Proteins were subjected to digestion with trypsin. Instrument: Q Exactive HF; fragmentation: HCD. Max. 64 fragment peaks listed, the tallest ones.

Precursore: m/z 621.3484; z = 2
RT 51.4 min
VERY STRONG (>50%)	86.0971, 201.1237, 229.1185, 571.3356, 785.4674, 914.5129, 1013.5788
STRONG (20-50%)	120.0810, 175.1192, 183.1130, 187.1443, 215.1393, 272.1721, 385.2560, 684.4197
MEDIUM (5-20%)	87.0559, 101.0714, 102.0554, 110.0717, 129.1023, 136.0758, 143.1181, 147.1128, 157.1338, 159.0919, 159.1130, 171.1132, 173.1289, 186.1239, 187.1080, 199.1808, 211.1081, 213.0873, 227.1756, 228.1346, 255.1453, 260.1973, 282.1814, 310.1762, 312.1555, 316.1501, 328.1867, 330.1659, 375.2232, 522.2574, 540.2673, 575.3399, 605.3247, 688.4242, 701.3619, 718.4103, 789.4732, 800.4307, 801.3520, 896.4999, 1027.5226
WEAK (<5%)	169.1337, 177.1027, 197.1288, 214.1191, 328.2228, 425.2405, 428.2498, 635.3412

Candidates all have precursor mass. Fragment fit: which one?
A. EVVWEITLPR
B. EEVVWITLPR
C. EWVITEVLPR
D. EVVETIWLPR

D, EVVETIWLPR.

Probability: 99%
Peak labels: a2 201.1237, immonium L/I 86.0971, b2 229.1185, y4 571.3356, y6 785.4674, y7 914.5129, y8 1013.5788, y2 272.1721, y5 684.4197, int. TI-CO 187.1443, y3 385.2560, int. TI 215.1393, y1 175.1192, a1 102.0554, b3-H2O 310.1762, b2-H2O 211.1081, int. VET 330.1659, int. VET-H2O 312.1555, y7-H2O 896.4999, y2-NH3 255.1453, b5-H2O 540.2673, b3 328.1867, immonium W 159.0919, int. TI-H2O 197.1288